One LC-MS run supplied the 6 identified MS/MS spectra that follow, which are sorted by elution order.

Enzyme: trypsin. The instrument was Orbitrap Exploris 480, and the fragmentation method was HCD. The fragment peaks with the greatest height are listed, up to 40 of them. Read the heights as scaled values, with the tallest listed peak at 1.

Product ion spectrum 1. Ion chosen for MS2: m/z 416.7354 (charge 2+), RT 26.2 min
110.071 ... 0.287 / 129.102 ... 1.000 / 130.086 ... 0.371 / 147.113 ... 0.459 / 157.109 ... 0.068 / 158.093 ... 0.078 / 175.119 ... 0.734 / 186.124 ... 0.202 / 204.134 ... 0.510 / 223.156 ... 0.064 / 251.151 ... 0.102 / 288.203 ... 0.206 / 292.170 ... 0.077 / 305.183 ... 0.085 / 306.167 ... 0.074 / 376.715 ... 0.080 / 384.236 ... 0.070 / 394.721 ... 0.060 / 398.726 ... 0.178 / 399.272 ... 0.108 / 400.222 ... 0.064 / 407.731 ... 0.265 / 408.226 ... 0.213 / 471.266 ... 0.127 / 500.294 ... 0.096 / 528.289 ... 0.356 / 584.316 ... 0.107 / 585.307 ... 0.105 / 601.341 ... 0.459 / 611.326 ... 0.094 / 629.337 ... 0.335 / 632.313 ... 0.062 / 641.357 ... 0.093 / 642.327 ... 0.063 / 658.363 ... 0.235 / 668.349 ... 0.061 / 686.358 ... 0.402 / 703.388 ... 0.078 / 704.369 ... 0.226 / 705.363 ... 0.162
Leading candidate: RGIGSGTGK
Assignment confidence: very strong, 99%
Next best: none found
Theoretical neutral mass: 831.4563 Da
Cleavage: one end was not made by the enzyme
Interpreted peaks:
110.071 ... 0.287 (?) / 129.102 ... 1.000 (y1-H2O) / 130.086 ... 0.371 (y1-NH3) / 147.113 ... 0.459 (y1) / 157.109 ... 0.068 (?) / 158.093 ... 0.078 (?) / 175.119 ... 0.734 (?) / 186.124 ... 0.202 (y2-H2O) / 204.134 ... 0.510 (y2) / 223.156 ... 0.064 (?) / 251.151 ... 0.102 (?) / 288.203 ... 0.206 (?) / 292.170 ... 0.077 (?) / 305.183 ... 0.085 (y3) / 306.167 ... 0.074 (b7-H2O 2+) / 376.715 ... 0.080 (?) / 384.236 ... 0.070 (b4) / 394.721 ... 0.060 (?) / 398.726 ... 0.178 (?) / 399.272 ... 0.108 (?) / 400.222 ... 0.064 (?) / 407.731 ... 0.265 (p-H2O 2+) / 408.226 ... 0.213 (p-NH3 2+) / 471.266 ... 0.127 (b5) / 500.294 ... 0.096 (a6) / 528.289 ... 0.356 (b6) / 584.316 ... 0.107 (?) / 585.307 ... 0.105 (?) / 601.341 ... 0.459 (a7) / 611.326 ... 0.094 (b7-H2O) / 629.337 ... 0.335 (b7) / 632.313 ... 0.062 (?) / 641.357 ... 0.093 (?) / 642.327 ... 0.063 (?) / 658.363 ... 0.235 (a8) / 668.349 ... 0.061 (b8-H2O) / 686.358 ... 0.402 (b8) / 703.388 ... 0.078 (?) / 704.369 ... 0.226 (?) / 705.363 ... 0.162 (?)

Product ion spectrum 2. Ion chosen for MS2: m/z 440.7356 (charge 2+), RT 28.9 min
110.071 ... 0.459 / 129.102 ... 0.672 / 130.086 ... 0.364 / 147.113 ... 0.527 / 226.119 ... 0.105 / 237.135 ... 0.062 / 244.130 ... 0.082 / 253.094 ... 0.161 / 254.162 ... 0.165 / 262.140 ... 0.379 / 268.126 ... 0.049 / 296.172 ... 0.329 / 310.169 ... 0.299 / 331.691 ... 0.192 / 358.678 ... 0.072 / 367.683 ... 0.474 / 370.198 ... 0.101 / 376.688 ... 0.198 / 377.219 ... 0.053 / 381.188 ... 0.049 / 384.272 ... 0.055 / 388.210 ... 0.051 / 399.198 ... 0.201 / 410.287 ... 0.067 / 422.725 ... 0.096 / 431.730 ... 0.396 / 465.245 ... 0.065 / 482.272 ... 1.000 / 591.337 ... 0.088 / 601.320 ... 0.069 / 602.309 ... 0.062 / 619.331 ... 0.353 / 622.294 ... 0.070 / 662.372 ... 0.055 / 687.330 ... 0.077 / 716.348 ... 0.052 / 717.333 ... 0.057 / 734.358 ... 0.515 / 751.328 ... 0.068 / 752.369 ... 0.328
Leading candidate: PRIDHDK
Assignment confidence: strong, 95%
Next best: none found
Theoretical neutral mass: 879.4563 Da
Cleavage: one end was not made by the enzyme
Interpreted peaks:
110.071 ... 0.459 (immonium H) / 129.102 ... 0.672 (y1-H2O) / 130.086 ... 0.364 (y1-NH3) / 147.113 ... 0.527 (y1) / 226.119 ... 0.105 (?) / 237.135 ... 0.062 (b2-NH3) / 244.130 ... 0.082 (y2-H2O) / 253.094 ... 0.161 (DH internal) / 254.162 ... 0.165 (b2) / 262.140 ... 0.379 (y2) / 268.126 ... 0.049 (?) / 296.172 ... 0.329 (?) / 310.169 ... 0.299 (b5 2+) / 331.691 ... 0.192 (?) / 358.678 ... 0.072 (b6-H2O 2+) / 367.683 ... 0.474 (b6 2+) / 370.198 ... 0.101 (?) / 376.688 ... 0.198 (?) / 377.219 ... 0.053 (?) / 381.188 ... 0.049 (y3-H2O) / 384.272 ... 0.055 (?) / 388.210 ... 0.051 (?) / 399.198 ... 0.201 (y3) / 410.287 ... 0.067 (?) / 422.725 ... 0.096 (?) / 431.730 ... 0.396 (p-H2O 2+) / 465.245 ... 0.065 (b4-NH3) / 482.272 ... 1.000 (b4) / 591.337 ... 0.088 (a5) / 601.320 ... 0.069 (b5-H2O) / 602.309 ... 0.062 (b5-NH3) / 619.331 ... 0.353 (b5) / 622.294 ... 0.070 (?) / 662.372 ... 0.055 (?) / 687.330 ... 0.077 (?) / 716.348 ... 0.052 (b6-H2O) / 717.333 ... 0.057 (b6-NH3) / 734.358 ... 0.515 (b6) / 751.328 ... 0.068 (?) / 752.369 ... 0.328 (?)

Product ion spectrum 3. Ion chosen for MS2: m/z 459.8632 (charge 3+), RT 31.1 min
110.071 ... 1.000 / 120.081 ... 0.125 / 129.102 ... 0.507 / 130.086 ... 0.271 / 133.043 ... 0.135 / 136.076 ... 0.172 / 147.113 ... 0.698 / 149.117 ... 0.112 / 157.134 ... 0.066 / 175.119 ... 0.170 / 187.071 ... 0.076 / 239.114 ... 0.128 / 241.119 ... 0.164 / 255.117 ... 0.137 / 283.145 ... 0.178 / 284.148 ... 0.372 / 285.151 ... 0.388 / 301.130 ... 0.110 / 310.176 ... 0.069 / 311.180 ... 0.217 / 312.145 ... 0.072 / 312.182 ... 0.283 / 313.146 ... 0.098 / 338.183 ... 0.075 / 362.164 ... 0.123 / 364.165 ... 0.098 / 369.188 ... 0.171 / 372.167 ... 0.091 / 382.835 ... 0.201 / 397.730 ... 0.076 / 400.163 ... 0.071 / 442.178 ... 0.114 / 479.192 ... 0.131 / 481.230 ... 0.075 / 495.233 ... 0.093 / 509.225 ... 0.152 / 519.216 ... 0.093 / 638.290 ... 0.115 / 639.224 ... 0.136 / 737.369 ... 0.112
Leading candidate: THVEGNVC[+57.0215]DGC[+57.0215]K via the M+2 peak
Assignment confidence: very strong, 99%
Next best: none found
Theoretical neutral mass: 1374.5656 Da
Interpreted peaks:
110.071 ... 1.000 (immonium H) / 120.081 ... 0.125 (?) / 129.102 ... 0.507 (y1-H2O) / 130.086 ... 0.271 (y1-NH3) / 133.043 ... 0.135 (immonium C(cam)) / 136.076 ... 0.172 (?) / 147.113 ... 0.698 (y1) / 149.117 ... 0.112 (?) / 157.134 ... 0.066 (?) / 175.119 ... 0.170 (?) / 187.071 ... 0.076 (?) / 239.114 ... 0.128 (b2) / 241.119 ... 0.164 (?) / 255.117 ... 0.137 (?) / 283.145 ... 0.178 (?) / 284.148 ... 0.372 (?) / 285.151 ... 0.388 (?) / 301.130 ... 0.110 (?) / 310.176 ... 0.069 (?) / 311.180 ... 0.217 (?) / 312.145 ... 0.072 (?) / 312.182 ... 0.283 (?) / 313.146 ... 0.098 (?) / 338.183 ... 0.075 (b3) / 362.164 ... 0.123 (?) / 364.165 ... 0.098 (y3) / 369.188 ... 0.171 (b7 2+) / 372.167 ... 0.091 (?) / 382.835 ... 0.201 (?) / 397.730 ... 0.076 (?) / 400.163 ... 0.071 (?) / 442.178 ... 0.114 (?) / 479.192 ... 0.131 (y4) / 481.230 ... 0.075 (?) / 495.233 ... 0.093 (?) / 509.225 ... 0.152 (?) / 519.216 ... 0.093 (?) / 638.290 ... 0.115 (b6) / 639.224 ... 0.136 (y5) / 737.369 ... 0.112 (?)

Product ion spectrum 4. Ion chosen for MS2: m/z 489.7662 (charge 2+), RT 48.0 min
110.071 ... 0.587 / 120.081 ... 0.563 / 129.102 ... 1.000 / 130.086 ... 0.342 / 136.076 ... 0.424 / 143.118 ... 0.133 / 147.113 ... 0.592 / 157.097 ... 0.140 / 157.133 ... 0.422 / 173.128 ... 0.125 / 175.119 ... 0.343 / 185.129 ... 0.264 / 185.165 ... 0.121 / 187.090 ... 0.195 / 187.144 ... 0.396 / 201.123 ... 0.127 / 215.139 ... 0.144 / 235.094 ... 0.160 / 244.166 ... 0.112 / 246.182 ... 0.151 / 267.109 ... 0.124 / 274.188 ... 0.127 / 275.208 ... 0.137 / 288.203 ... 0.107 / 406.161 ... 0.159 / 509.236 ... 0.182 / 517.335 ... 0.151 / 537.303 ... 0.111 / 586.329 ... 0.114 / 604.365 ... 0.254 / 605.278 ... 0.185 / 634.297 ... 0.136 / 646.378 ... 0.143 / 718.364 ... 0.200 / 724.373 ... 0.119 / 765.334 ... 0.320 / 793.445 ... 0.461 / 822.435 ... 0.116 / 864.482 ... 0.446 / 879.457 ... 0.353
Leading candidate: VGDAVNYIK
Assignment confidence: very strong, 99%
Next best: none found
Theoretical neutral mass: 977.5182 Da
Cleavage: one end was not made by the enzyme
Interpreted peaks:
110.071 ... 0.587 (?) / 120.081 ... 0.563 (?) / 129.102 ... 1.000 (a2) / 130.086 ... 0.342 (y1-NH3) / 136.076 ... 0.424 (immonium Y) / 143.118 ... 0.133 (?) / 147.113 ... 0.592 (y1) / 157.097 ... 0.140 (b2) / 157.133 ... 0.422 (?) / 173.128 ... 0.125 (?) / 175.119 ... 0.343 (?) / 185.129 ... 0.264 (?) / 185.165 ... 0.121 (?) / 187.090 ... 0.195 (?) / 187.144 ... 0.396 (?) / 201.123 ... 0.127 (?) / 215.139 ... 0.144 (?) / 235.094 ... 0.160 (?) / 244.166 ... 0.112 (?) / 246.182 ... 0.151 (?) / 267.109 ... 0.124 (?) / 274.188 ... 0.127 (?) / 275.208 ... 0.137 (?) / 288.203 ... 0.107 (?) / 406.161 ... 0.159 (?) / 509.236 ... 0.182 (?) / 517.335 ... 0.151 (?) / 537.303 ... 0.111 (y4) / 586.329 ... 0.114 (?) / 604.365 ... 0.254 (?) / 605.278 ... 0.185 (?) / 634.297 ... 0.136 (?) / 646.378 ... 0.143 (?) / 718.364 ... 0.200 (?) / 724.373 ... 0.119 (?) / 765.334 ... 0.320 (?) / 793.445 ... 0.461 (?) / 822.435 ... 0.116 (y7) / 864.482 ... 0.446 (?) / 879.457 ... 0.353 (y8)

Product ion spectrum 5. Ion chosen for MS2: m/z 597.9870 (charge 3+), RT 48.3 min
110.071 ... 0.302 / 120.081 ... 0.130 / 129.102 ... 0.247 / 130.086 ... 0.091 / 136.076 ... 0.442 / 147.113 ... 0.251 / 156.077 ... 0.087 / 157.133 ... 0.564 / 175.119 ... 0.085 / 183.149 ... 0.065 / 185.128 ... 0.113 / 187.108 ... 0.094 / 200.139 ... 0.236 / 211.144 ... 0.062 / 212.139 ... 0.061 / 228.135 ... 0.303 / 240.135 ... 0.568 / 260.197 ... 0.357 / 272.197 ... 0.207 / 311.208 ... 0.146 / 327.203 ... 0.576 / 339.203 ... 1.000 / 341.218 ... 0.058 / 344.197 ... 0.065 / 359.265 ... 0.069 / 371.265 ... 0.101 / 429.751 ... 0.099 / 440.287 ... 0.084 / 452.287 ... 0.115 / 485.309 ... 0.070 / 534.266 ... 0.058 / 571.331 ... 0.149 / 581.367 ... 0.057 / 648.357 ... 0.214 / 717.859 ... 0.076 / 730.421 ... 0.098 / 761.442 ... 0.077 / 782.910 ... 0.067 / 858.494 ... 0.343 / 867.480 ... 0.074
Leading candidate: NLLQNNDIHAEINRK
Assignment confidence: strong, 90%
Next best: none found
Theoretical neutral mass: 1790.9387 Da
Cleavage: one end was not made by the enzyme
Interpreted peaks:
110.071 ... 0.302 (immonium H) / 120.081 ... 0.130 (?) / 129.102 ... 0.247 (y1-H2O) / 130.086 ... 0.091 (y1-NH3) / 136.076 ... 0.442 (?) / 147.113 ... 0.251 (y1) / 156.077 ... 0.087 (?) / 157.133 ... 0.564 (?) / 175.119 ... 0.085 (?) / 183.149 ... 0.065 (?) / 185.128 ... 0.113 (?) / 187.108 ... 0.094 (?) / 200.139 ... 0.236 (a2) / 211.144 ... 0.062 (?) / 212.139 ... 0.061 (?) / 228.135 ... 0.303 (b2) / 240.135 ... 0.568 (?) / 260.197 ... 0.357 (?) / 272.197 ... 0.207 (?) / 311.208 ... 0.146 (?) / 327.203 ... 0.576 (?) / 339.203 ... 1.000 (?) / 341.218 ... 0.058 (b3) / 344.197 ... 0.065 (?) / 359.265 ... 0.069 (?) / 371.265 ... 0.101 (?) / 429.751 ... 0.099 (?) / 440.287 ... 0.084 (?) / 452.287 ... 0.115 (?) / 485.309 ... 0.070 (?) / 534.266 ... 0.058 (?) / 571.331 ... 0.149 (?) / 581.367 ... 0.057 (?) / 648.357 ... 0.214 (?) / 717.859 ... 0.076 (y12-NH3 2+) / 730.421 ... 0.098 (y6) / 761.442 ... 0.077 (?) / 782.910 ... 0.067 (y13 2+) / 858.494 ... 0.343 (?) / 867.480 ... 0.074 (y7)

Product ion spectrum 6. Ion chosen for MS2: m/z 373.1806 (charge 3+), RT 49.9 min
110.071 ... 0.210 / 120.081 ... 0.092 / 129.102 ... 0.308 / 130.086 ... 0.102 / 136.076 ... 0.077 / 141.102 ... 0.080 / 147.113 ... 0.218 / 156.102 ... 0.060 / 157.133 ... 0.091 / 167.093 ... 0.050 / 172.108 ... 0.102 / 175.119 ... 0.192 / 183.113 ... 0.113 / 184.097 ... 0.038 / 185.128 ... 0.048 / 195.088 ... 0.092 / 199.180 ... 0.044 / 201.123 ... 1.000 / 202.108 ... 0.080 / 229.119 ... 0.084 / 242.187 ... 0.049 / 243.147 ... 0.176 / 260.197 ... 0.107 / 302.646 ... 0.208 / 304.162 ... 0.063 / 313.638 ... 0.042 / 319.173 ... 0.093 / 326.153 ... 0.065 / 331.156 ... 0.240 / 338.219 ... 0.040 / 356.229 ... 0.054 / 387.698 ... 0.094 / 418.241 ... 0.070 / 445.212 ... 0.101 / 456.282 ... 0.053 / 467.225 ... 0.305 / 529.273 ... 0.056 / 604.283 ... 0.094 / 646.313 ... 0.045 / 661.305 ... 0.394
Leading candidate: DLDLGHYER
Assignment confidence: very strong, 99%
Next best: none found
Theoretical neutral mass: 1116.5200 Da
Species: Dehalobacter restrictus
Cleavage: one end was not made by the enzyme
Interpreted peaks:
110.071 ... 0.210 (immonium H) / 120.081 ... 0.092 (?) / 129.102 ... 0.308 (?) / 130.086 ... 0.102 (?) / 136.076 ... 0.077 (immonium Y) / 141.102 ... 0.080 (?) / 147.113 ... 0.218 (?) / 156.102 ... 0.060 (?) / 157.133 ... 0.091 (?) / 167.093 ... 0.050 (GH-CO internal) / 172.108 ... 0.102 (?) / 175.119 ... 0.192 (y1) / 183.113 ... 0.113 (?) / 184.097 ... 0.038 (?) / 185.128 ... 0.048 (?) / 195.088 ... 0.092 (GH internal) / 199.180 ... 0.044 (?) / 201.123 ... 1.000 (a2) / 202.108 ... 0.080 (?) / 229.119 ... 0.084 (b2) / 242.187 ... 0.049 (?) / 243.147 ... 0.176 (?) / 260.197 ... 0.107 (?) / 302.646 ... 0.208 (y4 2+) / 304.162 ... 0.063 (y2) / 313.638 ... 0.042 (?) / 319.173 ... 0.093 (?) / 326.153 ... 0.065 (?) / 331.156 ... 0.240 (y5 2+) / 338.219 ... 0.040 (?) / 356.229 ... 0.054 (?) / 387.698 ... 0.094 (y6 2+) / 418.241 ... 0.070 (?) / 445.212 ... 0.101 (y7 2+) / 456.282 ... 0.053 (?) / 467.225 ... 0.305 (y3) / 529.273 ... 0.056 (?) / 604.283 ... 0.094 (y4) / 646.313 ... 0.045 (?) / 661.305 ... 0.394 (y5)